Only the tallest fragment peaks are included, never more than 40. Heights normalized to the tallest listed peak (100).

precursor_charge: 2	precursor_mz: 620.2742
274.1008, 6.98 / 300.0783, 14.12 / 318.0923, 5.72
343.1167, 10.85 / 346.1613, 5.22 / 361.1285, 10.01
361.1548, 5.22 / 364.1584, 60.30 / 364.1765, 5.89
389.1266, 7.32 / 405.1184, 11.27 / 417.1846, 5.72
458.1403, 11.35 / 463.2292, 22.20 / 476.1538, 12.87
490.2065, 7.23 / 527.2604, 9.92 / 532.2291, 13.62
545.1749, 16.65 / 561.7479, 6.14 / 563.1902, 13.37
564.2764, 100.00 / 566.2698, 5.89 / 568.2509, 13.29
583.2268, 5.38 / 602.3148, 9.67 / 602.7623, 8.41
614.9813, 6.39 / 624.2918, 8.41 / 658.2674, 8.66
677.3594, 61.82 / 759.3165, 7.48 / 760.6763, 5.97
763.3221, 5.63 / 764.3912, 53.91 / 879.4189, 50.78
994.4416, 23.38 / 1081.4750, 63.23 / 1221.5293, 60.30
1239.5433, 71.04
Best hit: SASDDSITVC[Carbamidomethyl]GK
Match confidence: 0.99
Lower-ranked matches: none
Formula: C48H82N14O22S; Precursor error: -8.9 ppm; Matched intensity: 76%; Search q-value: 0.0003; Peptide ends: one end was not made by the enzyme; Order not fixed by the main ion series: S1-A2, C10-K12
Assigned peaks:
274.1008, 6.98 [internal-ASD] / 300.0783, 14.12 [internal-SDD-18] / 318.0923, 5.72 [internal-SDD]
343.1167, 10.85 [?] / 346.1613, 5.22 [?] / 361.1285, 10.01 [b4]
361.1548, 5.22 [?] / 364.1584, 60.30 [y3] / 364.1765, 5.89 [?]
389.1266, 7.32 [internal-ASDD] / 405.1184, 11.27 [internal-SDDS] / 417.1846, 5.72 [?]
458.1403, 11.35 [?] / 463.2292, 22.20 [y4] / 476.1538, 12.87 [b5]
490.2065, 7.23 [?] / 527.2604, 9.92 [?] / 532.2291, 13.62 [?]
545.1749, 16.65 [b6-18] / 561.7479, 6.14 [?] / 563.1902, 13.37 [b6]
564.2764, 100.00 [y5] / 566.2698, 5.89 [?] / 568.2509, 13.29 [y11-17^2]
583.2268, 5.38 [?] / 602.3148, 9.67 [?] / 602.7623, 8.41 [?]
614.9813, 6.39 [?] / 624.2918, 8.41 [?] / 658.2674, 8.66 [b7-18]
677.3594, 61.82 [y6] / 759.3165, 7.48 [b8-18] / 760.6763, 5.97 [?]
763.3221, 5.63 [?] / 764.3912, 53.91 [y7] / 879.4189, 50.78 [y8]
994.4416, 23.38 [y9] / 1081.4750, 63.23 [y10] / 1221.5293, 60.30 [?]
1239.5433, 71.04 [p]

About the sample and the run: Proteins were subjected to digestion with trypsin.